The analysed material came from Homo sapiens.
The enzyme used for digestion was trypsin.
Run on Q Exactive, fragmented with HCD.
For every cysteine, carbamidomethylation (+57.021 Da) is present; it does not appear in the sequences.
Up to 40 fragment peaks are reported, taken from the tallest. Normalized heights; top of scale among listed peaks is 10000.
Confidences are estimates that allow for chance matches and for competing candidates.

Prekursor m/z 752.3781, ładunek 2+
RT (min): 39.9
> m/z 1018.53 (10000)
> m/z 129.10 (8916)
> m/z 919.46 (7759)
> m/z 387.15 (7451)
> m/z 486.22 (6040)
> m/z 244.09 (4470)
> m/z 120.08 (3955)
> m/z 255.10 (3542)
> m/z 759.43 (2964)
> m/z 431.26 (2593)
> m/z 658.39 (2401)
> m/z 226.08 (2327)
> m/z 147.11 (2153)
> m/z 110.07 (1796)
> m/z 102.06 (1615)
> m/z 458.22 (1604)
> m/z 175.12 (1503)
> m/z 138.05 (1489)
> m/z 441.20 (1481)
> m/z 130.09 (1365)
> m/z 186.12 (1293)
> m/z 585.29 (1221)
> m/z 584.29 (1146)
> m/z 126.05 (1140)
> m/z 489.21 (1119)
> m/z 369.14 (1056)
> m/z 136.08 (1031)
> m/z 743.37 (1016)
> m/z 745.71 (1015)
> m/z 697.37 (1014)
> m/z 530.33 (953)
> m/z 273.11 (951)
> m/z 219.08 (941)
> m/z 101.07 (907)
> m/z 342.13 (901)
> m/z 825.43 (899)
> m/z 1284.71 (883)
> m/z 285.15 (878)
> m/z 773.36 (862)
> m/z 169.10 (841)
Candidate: [+42.0106]-TENVVCTGAVNAVK, 99%
PTMs: acetylation on the N-terminus | Calculated monoisotopic mass: 1502.7399 Da | Explained intensity: 75% | Protein match: Leucine-rich repeat-containing protein 39 (LRRC39, Q96DD0) | Position in protein: 2-15
Fragment ions: 1018.53 y10 | 129.10 y1-H2O | 919.46 y9 | 387.15 b3 | 486.22 b4 | 244.09 internal EN | 255.10 b2-H2O | 759.43 y8 | 431.26 y4 | 658.39 y7 | 226.08 internal EN-H2O | 147.11 y1 | 102.06 imm(E) | 458.22 a4 | 130.09 y1-NH3 | 585.29 b5 | 369.14 b3-H2O | 743.37 precursor-H2O++ | 530.33 y5 | 273.11 b2 | 285.15 internal AVN